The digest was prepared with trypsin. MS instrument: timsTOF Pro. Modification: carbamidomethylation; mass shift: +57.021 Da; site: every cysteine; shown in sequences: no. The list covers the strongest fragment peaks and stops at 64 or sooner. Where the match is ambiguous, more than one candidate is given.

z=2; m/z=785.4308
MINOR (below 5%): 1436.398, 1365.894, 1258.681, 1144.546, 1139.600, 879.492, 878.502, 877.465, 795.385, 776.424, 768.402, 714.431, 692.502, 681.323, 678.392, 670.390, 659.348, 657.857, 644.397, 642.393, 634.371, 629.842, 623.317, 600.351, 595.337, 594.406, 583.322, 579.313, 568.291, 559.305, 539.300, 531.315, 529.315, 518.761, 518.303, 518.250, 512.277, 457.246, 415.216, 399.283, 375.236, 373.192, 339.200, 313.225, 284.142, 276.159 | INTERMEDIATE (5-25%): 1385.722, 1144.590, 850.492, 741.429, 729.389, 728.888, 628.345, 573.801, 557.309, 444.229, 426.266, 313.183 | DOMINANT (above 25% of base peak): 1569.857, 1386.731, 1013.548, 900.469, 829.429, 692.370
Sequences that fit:
1) IAAGLMLAHPYGVTR | 99%
PTMs: none
Elemental formula: C71H116N20O18S
Calculated monoisotopic mass: 1568.8497 Da
Order not fixed by the main ion series: P10-G12, V13-R15
Fragment annotation: 313.18 (b(4)+); 373.19 (int AGLM); 375.24 (y(3)+); 415.22 (y(7)++); 426.27 (b(5)+); 529.32 (a(6)+); 539.30 (b(6)-H2O+); 557.31 (b(6)+); 642.39 (a(7)+); 657.86 (y(12)++); 670.39 (b(7)+); 692.37 (y(6)+); 728.89 (y(14)++); 741.43 (b(8)+); 776.42 (precursor-H2O++); 829.43 (y(7)+); 850.49 (a(9)+); 878.50 (b(9)+); 900.47 (y(8)+); 1013.55 (y(9)+); 1144.59 (y(10)+); 1385.72 (y(13)+); 1569.86 (precursor+)